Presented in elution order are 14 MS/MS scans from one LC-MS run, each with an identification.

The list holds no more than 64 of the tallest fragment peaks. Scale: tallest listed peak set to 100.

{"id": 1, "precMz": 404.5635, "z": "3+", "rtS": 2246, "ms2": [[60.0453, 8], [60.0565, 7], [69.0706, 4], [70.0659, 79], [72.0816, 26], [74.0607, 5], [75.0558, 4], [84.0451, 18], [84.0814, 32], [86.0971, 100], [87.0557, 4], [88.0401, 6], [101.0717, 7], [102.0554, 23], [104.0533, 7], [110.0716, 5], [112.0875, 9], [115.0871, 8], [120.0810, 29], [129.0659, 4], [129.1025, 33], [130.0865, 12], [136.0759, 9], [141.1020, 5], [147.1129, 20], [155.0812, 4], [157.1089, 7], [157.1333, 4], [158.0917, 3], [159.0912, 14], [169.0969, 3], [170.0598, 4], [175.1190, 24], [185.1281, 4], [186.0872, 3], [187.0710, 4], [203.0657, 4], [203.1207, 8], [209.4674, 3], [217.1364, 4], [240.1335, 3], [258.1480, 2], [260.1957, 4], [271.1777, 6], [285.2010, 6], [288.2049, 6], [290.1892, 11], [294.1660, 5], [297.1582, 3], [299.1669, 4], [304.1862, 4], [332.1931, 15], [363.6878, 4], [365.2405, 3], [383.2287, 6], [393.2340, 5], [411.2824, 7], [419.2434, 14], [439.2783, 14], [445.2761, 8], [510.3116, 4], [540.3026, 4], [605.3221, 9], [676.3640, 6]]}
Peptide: RKPGPAWMLR
Reliability: 0.99
Elemental formula: C55H90N18O11S | Cleavages seen: 7 of 9 | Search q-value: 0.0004 | Protein's organism: Felis catus
What each peak is:
- 70.0659: imm P
- 84.0814: imm K-NH3
- 86.0971: imm L/I
- 104.0533: imm M
- 112.0875: imm R-NH3
- 141.1020: internal PA-CO
- 155.0812: internal PG
- 157.1089: y1-H2O
- 158.0917: y1-NH3
- 159.0912: imm W
- 169.0969: internal PA
- 175.1190: y1
- 271.1777: y2-NH3
- 285.2010: b2
- 288.2049: y2
- 304.1862: b6^2+
- 411.2824: a4
- 419.2434: y3
- 439.2783: b4
- 605.3221: y4
- 676.3640: y5

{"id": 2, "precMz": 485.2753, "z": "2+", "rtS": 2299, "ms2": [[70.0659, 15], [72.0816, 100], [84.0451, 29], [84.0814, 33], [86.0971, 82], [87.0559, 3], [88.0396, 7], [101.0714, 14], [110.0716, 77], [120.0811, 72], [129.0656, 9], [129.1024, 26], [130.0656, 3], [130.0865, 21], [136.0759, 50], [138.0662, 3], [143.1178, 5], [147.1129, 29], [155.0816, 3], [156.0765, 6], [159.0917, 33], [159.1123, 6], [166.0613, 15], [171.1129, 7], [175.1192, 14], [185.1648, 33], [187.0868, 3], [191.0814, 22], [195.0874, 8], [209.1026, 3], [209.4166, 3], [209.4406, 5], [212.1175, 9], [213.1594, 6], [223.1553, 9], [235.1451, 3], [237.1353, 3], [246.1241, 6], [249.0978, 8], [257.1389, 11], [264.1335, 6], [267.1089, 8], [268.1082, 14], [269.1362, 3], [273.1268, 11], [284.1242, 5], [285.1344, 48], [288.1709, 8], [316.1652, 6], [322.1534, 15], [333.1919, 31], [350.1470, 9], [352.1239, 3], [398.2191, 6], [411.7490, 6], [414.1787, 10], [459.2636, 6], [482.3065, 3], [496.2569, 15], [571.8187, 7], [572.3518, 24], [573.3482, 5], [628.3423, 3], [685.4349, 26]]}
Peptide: FHILVANR
Reliability: 0.90
Elemental formula: C45H72N14O10 | Cleavages seen: 5 of 7 | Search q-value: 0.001 | Protein's organism: Felis catus
What each peak is:
- 72.0816: imm V
- 86.0971: imm L/I
- 87.0559: imm N
- 110.0716: imm H
- 120.0811: imm F
- 143.1178: internal VA-CO
- 171.1129: internal VA
- 175.1192: y1
- 185.1648: internal LV-CO
- 213.1594: internal LV
- 257.1389: a2
- 285.1344: b2
- 398.2191: b3
- 411.7490: y7^2+
- 459.2636: y4
- 572.3518: y5
- 685.4349: y6

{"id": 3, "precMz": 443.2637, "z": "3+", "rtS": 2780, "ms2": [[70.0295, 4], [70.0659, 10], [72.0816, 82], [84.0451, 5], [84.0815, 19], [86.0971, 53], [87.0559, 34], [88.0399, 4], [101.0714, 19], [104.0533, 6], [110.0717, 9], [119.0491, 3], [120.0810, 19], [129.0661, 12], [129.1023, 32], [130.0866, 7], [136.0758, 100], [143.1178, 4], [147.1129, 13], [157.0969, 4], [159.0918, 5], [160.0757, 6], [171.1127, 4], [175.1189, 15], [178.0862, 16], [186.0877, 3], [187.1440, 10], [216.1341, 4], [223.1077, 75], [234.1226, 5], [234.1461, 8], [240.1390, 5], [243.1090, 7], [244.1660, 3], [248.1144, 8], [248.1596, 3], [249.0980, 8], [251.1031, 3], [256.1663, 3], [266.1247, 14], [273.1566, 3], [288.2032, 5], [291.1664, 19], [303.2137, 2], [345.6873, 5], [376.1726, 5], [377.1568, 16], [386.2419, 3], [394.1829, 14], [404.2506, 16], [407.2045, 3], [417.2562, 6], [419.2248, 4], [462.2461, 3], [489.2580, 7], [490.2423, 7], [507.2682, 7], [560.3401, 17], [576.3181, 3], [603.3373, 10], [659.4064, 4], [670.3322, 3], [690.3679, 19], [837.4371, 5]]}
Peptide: KSPVVAAVGIQMK
Reliability: 0.90
Elemental formula: C59H106N16O16S | Cleavages seen: 5 of 12 | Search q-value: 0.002 | Protein's organism: Felis catus
What each peak is:
- 70.0659: imm P
- 72.0816: imm V
- 84.0451: imm Q-NH3
- 84.0815: imm K-NH3
- 86.0971: imm L/I
- 101.0714: imm Q
- 104.0533: imm M
- 129.1023: y1-H2O
- 130.0866: y1-NH3
- 147.1129: y1
- 157.0969: b3^2+
- 216.1341: b2
- 256.1663: b5^2+
- 576.3181: y5
Probably co-isolated: QHQLYVGVLGSK, charge 3, m/z 443.58; its peaks: y2 234.1461, b2 266.1247, y3 291.1664, b3 394.1829, y4 404.2506, b4 507.2682, y6 560.3401, y7 659.4064, b5 670.3322

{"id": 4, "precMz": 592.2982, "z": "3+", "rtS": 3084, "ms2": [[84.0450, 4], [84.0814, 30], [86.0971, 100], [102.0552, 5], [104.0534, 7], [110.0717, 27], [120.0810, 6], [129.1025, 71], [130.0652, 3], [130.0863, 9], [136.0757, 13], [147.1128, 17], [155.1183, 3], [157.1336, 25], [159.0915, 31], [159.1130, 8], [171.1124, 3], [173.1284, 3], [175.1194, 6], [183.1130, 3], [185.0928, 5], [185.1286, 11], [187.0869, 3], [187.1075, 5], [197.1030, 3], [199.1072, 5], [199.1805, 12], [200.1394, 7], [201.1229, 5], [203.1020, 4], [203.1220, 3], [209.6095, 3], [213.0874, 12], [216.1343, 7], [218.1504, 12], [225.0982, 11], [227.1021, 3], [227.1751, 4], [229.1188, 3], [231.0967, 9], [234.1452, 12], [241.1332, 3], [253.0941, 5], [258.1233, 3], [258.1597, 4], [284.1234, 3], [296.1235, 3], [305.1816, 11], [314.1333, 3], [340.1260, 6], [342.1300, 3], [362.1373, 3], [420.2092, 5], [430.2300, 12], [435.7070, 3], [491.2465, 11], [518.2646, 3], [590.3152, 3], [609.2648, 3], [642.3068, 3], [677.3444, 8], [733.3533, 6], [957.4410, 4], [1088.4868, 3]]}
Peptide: LLTEMVMSHSQGGASAR
Reliability: 0.90
Elemental formula: C72H123N23O25S2 | Cleavages seen: 7 of 16 | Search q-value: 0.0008 | Protein's organism: Felis catus
What each peak is:
- 84.0450: imm E-H2O
- 86.0971: imm L/I
- 102.0552: imm E
- 104.0534: imm M
- 110.0717: imm H
- 175.1194: y1
- 199.1805: a2
- 227.1751: b2
- 362.1373: internal TEM
- 435.7070: y9^2+
- 518.2646: y6
- 733.3533: y8
- 957.4410: y10
- 1088.4868: y11
Probably co-isolated: LAWVSHDSTVSVADASK, charge 3, m/z 591.64; its peaks: y1 147.1128, b2 185.1286, y2 234.1452, y3 305.1816, y4 420.2092, y5 491.2465, y7 677.3444

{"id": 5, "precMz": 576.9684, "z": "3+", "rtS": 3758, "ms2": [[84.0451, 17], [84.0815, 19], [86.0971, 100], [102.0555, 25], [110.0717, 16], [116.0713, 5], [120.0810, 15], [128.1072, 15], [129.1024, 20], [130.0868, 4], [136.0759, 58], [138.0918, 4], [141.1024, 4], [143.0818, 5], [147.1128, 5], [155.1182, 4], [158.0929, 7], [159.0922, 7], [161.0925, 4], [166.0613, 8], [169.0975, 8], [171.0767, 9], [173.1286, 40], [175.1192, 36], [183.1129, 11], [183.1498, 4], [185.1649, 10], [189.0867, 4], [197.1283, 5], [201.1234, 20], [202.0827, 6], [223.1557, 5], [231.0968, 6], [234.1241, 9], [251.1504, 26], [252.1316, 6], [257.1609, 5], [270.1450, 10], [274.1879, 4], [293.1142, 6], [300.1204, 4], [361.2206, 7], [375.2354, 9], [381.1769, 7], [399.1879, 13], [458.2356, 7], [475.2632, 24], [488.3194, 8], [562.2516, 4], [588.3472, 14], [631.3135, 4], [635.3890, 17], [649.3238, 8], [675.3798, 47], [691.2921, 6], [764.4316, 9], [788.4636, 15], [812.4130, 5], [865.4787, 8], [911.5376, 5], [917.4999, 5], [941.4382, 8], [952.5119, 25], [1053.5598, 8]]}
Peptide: LHPATEYEISLNSVR
Reliability: 0.99
Elemental formula: C76H121N21O25 | Cleavages seen: 9 of 14 | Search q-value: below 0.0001 | Protein's organism: Felis catus
What each peak is:
- 84.0451: imm E-H2O
- 86.0971: imm L/I
- 102.0555: imm E
- 110.0717: imm H
- 136.0759: imm Y
- 141.1024: internal PA-CO
- 158.0929: y1-NH3
- 169.0975: internal PA
- 175.1192: y1
- 202.0827: internal NS
- 223.1557: a2
- 231.0968: internal TE
- 251.1504: b2
- 257.1609: y2-NH3
- 270.1450: internal PAT
- 274.1879: y2
- 293.1142: internal EY
- 361.2206: y3
- 399.1879: internal PATE
- 458.2356: y4-NH3
- 475.2632: y4
- 562.2516: internal PATEY
- 588.3472: y5
- 675.3798: y6
- 691.2921: internal PATEYE
- 788.4636: y7
- 917.4999: y8
- 941.4382: b8
Probably co-isolated: VTSTEFISLR, charge 2, m/z 576.82; its peaks: b2 201.1234, y3 375.2354, y4 488.3194, y5 635.3890, y6 764.4316, y7 865.4787, y8 952.5119, y9 1053.5598

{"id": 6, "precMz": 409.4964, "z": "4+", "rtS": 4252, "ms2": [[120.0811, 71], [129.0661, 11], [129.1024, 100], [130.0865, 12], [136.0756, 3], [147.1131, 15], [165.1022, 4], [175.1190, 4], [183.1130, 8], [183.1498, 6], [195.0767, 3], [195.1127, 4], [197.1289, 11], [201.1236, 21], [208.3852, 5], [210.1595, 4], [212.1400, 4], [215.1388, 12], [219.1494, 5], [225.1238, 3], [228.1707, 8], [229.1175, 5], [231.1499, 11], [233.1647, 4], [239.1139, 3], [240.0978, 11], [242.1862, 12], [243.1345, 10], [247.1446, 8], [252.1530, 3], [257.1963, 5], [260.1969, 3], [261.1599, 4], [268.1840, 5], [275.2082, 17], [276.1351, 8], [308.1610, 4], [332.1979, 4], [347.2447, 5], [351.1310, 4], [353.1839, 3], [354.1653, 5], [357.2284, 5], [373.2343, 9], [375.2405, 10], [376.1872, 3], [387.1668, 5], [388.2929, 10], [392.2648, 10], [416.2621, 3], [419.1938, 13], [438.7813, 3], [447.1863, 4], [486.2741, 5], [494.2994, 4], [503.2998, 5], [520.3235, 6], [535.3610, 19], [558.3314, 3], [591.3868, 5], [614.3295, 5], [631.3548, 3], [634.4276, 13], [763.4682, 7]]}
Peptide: KVFQQQLEVFLKK
Reliability: 0.99
Elemental formula: C78H127N19O19 | Cleavages seen: 11 of 12 | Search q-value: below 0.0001 | Protein's organism: Felis catus
What each peak is:
- 120.0811: imm F
- 129.1024: y1-H2O
- 130.0865: y1-NH3
- 147.1131: y1
- 201.1236: internal EV-CO
- 210.1595: b2-H2O
- 215.1388: internal LE-CO
- 219.1494: internal VF-CO
- 225.1238: internal LE-H2O
- 228.1707: b2
- 229.1175: internal EV
- 233.1647: internal FL-CO
- 242.1862: internal LK
- 243.1345: internal LE
- 247.1446: internal VF
- 252.1530: b4^2+
- 257.1963: y2-H2O
- 261.1599: internal FL
- 268.1840: y4^2+
- 275.2082: y2
- 276.1351: internal FQ
- 347.2447: a3
- 357.2284: b3-H2O
- 373.2343: y6-H2O^2+
- 375.2405: b3
- 376.1872: internal EVF
- 388.2929: y3
- 438.7813: y7^2+
- 486.2741: b4-NH3
- 494.2994: y8-NH3^2+
- 503.2998: b4
- 535.3610: y4
- 558.3314: y9-NH3^2+
- 614.3295: b5-NH3
- 631.3548: b5
- 634.4276: y5
- 763.4682: y6

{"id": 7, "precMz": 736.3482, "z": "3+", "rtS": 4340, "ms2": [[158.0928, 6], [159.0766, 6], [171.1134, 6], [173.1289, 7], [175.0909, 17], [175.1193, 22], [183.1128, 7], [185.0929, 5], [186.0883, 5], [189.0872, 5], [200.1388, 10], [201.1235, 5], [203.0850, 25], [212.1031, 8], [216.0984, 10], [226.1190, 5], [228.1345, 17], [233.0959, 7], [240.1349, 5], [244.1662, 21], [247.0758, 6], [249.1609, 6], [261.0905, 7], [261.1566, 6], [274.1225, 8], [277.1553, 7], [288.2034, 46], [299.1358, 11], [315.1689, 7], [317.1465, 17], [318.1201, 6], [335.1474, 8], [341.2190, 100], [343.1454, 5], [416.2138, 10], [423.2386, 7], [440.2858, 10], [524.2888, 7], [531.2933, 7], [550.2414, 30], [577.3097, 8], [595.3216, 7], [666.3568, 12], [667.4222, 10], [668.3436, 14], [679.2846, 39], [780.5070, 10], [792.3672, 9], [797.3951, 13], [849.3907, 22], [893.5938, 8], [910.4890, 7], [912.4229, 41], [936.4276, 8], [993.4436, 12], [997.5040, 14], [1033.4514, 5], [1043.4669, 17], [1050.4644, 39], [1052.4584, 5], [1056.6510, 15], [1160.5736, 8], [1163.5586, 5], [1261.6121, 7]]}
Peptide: MAASLNAGETTYSLEHAGDLR
Reliability: 0.99
Elemental formula: C92H147N27O34S | Cleavages seen: 11 of 20 | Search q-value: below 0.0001 | Protein's organism: Felis catus
What each peak is:
- 158.0928: y1-NH3
- 175.0909: a2
- 175.1193: y1
- 203.0850: b2
- 274.1225: b3
- 288.2034: y2
- 315.1689: internal SLN
- 343.1454: b4-H2O
- 531.2933: y5
- 668.3436: y6
- 797.3951: y7
- 910.4890: y8
- 997.5040: y9
- 1160.5736: y10
- 1261.6121: y11
Probably co-isolated: TAIHTAAMDMLGGSGIESQC(+57.02)R, charge 3, m/z 736.01; its peaks: y2 335.1474, b4 423.2386, y4 550.2414, b6 595.3216, b7 666.3568, y5 679.2846, y6 792.3672, y7 849.3907, b9 912.4229, y8 936.4276, y9 993.4436, b10 1043.4669, y10 1050.4644

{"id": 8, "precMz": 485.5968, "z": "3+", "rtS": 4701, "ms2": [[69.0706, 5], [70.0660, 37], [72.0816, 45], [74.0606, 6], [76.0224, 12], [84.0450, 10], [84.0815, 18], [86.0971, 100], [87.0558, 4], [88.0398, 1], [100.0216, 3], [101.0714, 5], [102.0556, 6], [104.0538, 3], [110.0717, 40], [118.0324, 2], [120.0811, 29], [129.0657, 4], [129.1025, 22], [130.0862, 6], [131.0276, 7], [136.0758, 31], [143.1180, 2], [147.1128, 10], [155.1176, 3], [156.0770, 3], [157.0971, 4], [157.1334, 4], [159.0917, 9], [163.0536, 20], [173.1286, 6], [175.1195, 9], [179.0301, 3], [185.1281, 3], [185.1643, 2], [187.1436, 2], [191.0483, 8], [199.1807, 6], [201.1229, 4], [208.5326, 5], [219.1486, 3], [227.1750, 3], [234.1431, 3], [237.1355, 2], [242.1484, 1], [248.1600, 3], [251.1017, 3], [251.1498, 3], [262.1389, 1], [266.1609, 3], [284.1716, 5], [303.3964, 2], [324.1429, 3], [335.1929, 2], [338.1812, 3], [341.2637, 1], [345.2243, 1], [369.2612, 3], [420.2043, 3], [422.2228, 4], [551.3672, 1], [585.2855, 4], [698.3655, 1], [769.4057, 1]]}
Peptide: ESSIIGVALYSSTK
Reliability: 0.98
Elemental formula: C64H107N15O23 | Cleavages seen: 7 of 13 | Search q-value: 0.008 | Protein's organism: Felis catus
What each peak is:
- 72.0816: imm V
- 74.0606: y1^2+
- 84.0450: imm E-H2O
- 84.0815: imm K-NH3
- 86.0971: imm L/I
- 102.0556: a1
- 129.1025: y1-H2O
- 130.0862: y1-NH3
- 136.0758: imm Y
- 147.1128: y1
- 157.0971: internal GV
- 157.1334: internal AL-CO
- 159.0917: y3-H2O^2+
- 173.1286: internal SI-CO
- 185.1281: internal AL
- 199.1807: internal II-CO
- 201.1229: internal SI
- 227.1750: internal II
- 248.1600: y2
- 251.1017: internal YS
- 335.1929: y3
- 422.2228: y4
- 585.2855: y5
- 698.3655: y6
- 769.4057: y7

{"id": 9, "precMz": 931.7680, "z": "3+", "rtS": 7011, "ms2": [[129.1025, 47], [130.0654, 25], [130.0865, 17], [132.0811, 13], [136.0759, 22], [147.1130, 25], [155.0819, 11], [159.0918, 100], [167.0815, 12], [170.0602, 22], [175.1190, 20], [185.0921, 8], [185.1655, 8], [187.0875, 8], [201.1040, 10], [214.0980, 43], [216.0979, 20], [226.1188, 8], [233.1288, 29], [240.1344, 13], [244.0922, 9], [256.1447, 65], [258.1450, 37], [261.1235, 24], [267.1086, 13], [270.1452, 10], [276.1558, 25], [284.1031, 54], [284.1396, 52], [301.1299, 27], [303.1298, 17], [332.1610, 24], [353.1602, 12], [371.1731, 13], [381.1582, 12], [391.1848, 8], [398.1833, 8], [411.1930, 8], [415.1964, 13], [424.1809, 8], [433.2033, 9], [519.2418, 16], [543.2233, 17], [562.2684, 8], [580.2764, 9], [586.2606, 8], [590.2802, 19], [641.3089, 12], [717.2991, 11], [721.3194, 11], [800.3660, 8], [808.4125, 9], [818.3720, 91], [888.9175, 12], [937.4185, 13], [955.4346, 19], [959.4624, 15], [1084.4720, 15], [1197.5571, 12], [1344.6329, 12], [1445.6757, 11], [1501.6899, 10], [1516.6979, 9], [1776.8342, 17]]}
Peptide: WNPWSTNMPYATFIEHPMAGADEK
Reliability: 0.99
Elemental formula: C127H177N31O37S2 | Cleavages seen: 15 of 23 | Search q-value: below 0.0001
What each peak is:
- 129.1025: y1-H2O
- 130.0865: y1-NH3
- 136.0759: imm Y
- 147.1130: y1
- 159.0918: imm W
- 187.0875: y3-H2O^2+
- 216.0979: internal TN
- 233.1288: internal PY-CO
- 244.0922: internal GAD
- 256.1447: internal PW-CO
- 258.1450: y2-H2O
- 261.1235: internal PY
- 267.1086: internal EH
- 276.1558: y2
- 284.1031: b2-NH3
- 284.1396: internal PW
- 301.1299: b2
- 303.1298: internal STN
- 332.1610: internal PYA
- 353.1602: internal PWS-H2O
- 371.1731: internal PWS
- 381.1582: b3-NH3
- 391.1848: y3
- 398.1833: b3
- 519.2418: y5
- 543.2233: internal PMAGAD
- 580.2764: internal PYATF
- 586.2606: internal PWSTN
- 590.2802: y6
- 717.2991: internal PWSTNM
- 721.3194: y7
- 800.3660: y8-H2O
- 818.3720: y8
- 888.9175: y16^2+
- 937.4185: y9-H2O
- 955.4346: y9
- 1084.4720: y10
- 1197.5571: y11
- 1344.6329: y12
- 1445.6757: y13
- 1776.8342: y16

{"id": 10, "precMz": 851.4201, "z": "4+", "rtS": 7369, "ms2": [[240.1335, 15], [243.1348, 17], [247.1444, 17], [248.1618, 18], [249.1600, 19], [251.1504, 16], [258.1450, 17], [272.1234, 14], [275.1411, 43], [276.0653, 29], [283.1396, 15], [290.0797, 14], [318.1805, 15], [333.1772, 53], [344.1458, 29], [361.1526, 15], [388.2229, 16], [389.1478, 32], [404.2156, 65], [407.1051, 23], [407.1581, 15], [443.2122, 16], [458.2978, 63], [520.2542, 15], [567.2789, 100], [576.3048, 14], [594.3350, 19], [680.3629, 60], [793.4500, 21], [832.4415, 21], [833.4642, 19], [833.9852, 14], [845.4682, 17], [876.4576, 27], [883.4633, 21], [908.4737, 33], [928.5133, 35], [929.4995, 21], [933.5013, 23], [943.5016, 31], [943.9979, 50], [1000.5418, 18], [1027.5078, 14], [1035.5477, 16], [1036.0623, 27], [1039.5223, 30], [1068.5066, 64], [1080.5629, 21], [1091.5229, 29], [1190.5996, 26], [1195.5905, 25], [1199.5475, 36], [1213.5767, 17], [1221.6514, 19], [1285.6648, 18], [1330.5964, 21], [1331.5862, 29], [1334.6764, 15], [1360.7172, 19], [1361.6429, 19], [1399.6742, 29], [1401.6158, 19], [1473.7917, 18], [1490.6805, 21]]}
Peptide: HLLETPGQYLVYNGDLVEYEADHMAQLQR
Reliability: 0.90
Elemental formula: C151H228N40O48S | Cleavages seen: 8 of 28 | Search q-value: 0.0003 | Protein's organism: Felis catus
What each peak is:
- 247.1444: b4^2+
- 251.1504: b2
- 520.2542: b9^2+
- 576.3048: b5-H2O
- 594.3350: b5
- 876.4576: b8
- 883.4633: y7
- 1039.5223: b9
- 1361.6429: y11
- 1490.6805: y12

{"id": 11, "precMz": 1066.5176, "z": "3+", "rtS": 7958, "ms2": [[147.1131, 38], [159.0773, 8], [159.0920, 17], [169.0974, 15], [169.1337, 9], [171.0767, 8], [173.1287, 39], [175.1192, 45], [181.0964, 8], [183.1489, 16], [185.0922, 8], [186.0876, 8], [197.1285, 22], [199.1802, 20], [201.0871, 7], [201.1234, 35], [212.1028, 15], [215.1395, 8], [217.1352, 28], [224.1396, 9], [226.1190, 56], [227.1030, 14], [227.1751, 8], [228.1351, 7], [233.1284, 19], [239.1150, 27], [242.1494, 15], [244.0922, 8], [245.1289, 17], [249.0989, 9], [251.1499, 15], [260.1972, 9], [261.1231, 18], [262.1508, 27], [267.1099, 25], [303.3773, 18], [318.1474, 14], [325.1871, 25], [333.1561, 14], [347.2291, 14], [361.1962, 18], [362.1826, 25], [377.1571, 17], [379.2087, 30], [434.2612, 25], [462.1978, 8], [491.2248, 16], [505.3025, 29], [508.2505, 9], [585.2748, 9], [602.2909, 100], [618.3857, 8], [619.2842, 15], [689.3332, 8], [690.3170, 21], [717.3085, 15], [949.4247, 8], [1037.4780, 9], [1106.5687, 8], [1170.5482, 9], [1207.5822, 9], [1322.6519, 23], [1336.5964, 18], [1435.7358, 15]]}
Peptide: QLHEQAMQFGQLLTHLDTTQQMIASSLK
Reliability: 0.90
Elemental formula: C138H225N39O44S2 | Cleavages seen: 13 of 27 | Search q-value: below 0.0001 | Protein's organism: Felis catus
What each peak is:
- 147.1131: y1
- 224.1396: b2-H2O
- 242.1494: b2
- 260.1972: y2
- 333.1561: internal QFG
- 347.2291: y3
- 361.1962: b3-H2O
- 362.1826: b3-NH3
- 379.2087: b3
- 434.2612: y4
- 491.2248: b4-NH3
- 505.3025: y5
- 508.2505: b4
- 618.3857: y6
- 619.2842: b5-NH3
- 689.3332: b6-H2O
- 690.3170: b6-NH3
- 949.4247: b8-NH3
- 1106.5687: y10
- 1170.5482: b10
- 1322.6519: y12
- 1435.7358: y13

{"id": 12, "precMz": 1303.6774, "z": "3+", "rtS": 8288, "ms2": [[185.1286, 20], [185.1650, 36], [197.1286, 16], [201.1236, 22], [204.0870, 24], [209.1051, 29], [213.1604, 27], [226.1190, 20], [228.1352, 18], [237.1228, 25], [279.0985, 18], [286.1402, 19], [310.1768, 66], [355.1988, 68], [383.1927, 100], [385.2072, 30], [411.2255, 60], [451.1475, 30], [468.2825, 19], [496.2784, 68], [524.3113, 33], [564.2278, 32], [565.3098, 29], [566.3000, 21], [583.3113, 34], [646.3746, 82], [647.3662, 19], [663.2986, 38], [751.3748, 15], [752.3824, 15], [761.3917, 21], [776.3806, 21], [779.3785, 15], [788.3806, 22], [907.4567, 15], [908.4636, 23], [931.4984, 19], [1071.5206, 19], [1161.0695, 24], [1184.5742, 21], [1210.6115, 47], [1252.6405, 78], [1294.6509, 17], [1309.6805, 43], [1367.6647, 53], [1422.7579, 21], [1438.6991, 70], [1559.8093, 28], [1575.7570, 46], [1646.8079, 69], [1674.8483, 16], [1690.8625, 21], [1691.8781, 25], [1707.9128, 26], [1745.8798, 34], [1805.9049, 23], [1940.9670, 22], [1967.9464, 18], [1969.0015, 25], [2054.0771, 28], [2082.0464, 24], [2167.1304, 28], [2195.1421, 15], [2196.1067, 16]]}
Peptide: VLGDYDIKVEQAEFSELNLVAHADGTYAVDMQVLR
Reliability: 0.90
Elemental formula: C173H270N44O57S | Cleavages seen: 13 of 34 | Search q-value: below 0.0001 | Protein's organism: Felis catus
What each peak is:
- 185.1650: a2
- 213.1604: b2
- 286.1402: internal LGD
- 385.2072: b4
- 451.1475: internal GDYD
- 646.3746: y5
- 663.2986: b6
- 761.3917: y6
- 776.3806: b7
- 779.3785: y14-H2O^2+
- 788.3806: y14^2+
- 931.4984: y8
- 1252.6405: y11
- 1367.6647: y12
- 1438.6991: y13
- 1575.7570: y14
- 1646.8079: y15
- 1745.8798: y16

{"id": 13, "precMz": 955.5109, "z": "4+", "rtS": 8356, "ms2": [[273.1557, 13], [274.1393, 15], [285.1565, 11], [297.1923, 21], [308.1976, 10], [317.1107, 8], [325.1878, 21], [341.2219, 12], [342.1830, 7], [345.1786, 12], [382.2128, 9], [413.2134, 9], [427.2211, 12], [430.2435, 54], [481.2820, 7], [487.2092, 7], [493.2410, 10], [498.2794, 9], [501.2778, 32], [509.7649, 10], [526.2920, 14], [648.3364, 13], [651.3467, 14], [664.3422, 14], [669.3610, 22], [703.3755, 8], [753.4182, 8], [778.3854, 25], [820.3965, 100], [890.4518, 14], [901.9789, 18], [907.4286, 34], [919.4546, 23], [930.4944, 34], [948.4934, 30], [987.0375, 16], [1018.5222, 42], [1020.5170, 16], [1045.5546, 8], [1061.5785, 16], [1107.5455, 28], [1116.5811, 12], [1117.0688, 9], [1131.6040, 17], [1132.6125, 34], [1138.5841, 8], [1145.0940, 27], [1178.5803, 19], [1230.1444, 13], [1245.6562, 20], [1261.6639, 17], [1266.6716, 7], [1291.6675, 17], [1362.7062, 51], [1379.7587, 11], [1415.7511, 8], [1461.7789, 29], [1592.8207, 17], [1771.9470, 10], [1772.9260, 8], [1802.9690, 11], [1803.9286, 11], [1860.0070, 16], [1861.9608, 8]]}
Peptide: TTAAPAGVPPLPQDLEFTKLPNGLVIASLENYAPASR
Reliability: 0.90
Elemental formula: C173H276N44O53 | Cleavages seen: 14 of 36 | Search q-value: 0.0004 | Protein's organism: Felis catus
What each peak is:
- 274.1393: b3
- 285.1565: internal NGL
- 308.1976: internal PPL
- 325.1878: internal LPN
- 345.1786: b4
- 413.2134: y4-NH3
- 430.2435: y4
- 501.2778: y5
- 648.3364: internal PPLPQD
- 651.3467: b8-H2O
- 664.3422: y6
- 669.3610: b8
- 778.3854: y7
- 907.4286: y8
- 948.4934: y26^3+
- 1020.5170: y9
- 1107.5455: y10
- 1178.5803: y11
- 1291.6675: y12
- 1771.9470: y17

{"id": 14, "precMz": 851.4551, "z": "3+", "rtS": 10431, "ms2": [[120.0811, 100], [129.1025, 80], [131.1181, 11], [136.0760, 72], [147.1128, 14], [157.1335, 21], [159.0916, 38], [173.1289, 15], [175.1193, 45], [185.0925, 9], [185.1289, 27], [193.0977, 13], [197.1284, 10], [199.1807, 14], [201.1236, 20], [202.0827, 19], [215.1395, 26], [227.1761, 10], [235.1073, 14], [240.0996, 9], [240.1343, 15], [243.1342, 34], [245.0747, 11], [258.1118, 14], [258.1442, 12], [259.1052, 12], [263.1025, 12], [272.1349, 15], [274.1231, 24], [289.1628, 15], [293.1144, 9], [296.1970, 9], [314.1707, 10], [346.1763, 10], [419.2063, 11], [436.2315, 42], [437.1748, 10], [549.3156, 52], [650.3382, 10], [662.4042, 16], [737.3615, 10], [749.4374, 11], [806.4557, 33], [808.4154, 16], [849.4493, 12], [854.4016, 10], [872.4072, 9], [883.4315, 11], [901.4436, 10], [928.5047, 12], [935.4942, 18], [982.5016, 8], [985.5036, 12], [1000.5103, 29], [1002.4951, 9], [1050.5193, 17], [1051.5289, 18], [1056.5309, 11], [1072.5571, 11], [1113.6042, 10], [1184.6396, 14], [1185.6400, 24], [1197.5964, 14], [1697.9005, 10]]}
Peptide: LEWLSLLPSAEKLEQVLQWNR
Reliability: 0.90
Elemental formula: C118H186N30O33 | Cleavages seen: 6 of 20 | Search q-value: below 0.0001 | Protein's organism: Felis catus
What each peak is:
- 159.0916: imm W
- 175.1193: y1
- 215.1395: a2
- 243.1342: b2
- 272.1349: y2-NH3
- 289.1628: y2
- 849.4493: y14^2+
- 1072.5571: y8
- 1185.6400: y9
- 1697.9005: y14

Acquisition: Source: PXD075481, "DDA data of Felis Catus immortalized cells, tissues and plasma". The sample material stems from Felis catus. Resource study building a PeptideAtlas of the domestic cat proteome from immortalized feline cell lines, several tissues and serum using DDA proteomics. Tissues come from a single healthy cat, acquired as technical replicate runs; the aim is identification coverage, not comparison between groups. Protein cleavage by trypsin. Recorded with HCD fragmentation (instrument: Q Exactive HF).